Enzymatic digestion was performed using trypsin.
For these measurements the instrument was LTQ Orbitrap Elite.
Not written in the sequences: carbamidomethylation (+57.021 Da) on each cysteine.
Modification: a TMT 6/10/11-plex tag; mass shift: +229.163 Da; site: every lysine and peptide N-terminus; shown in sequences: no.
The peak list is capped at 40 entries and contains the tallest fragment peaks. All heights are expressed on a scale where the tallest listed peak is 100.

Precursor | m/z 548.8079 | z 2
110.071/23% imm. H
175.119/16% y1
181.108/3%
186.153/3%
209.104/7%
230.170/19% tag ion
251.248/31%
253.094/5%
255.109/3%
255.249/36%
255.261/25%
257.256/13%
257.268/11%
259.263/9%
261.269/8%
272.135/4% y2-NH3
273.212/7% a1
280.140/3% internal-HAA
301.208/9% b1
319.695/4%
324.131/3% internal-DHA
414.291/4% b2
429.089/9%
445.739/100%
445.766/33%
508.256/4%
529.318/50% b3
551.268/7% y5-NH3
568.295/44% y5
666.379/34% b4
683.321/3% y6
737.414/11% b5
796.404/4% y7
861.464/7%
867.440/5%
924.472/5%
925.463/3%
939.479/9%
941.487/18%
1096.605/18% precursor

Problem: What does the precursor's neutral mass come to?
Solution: 1095.601 Da, calculated as (m/z − 1.00728) × 2.

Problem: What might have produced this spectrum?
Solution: AIDHAANR (99%)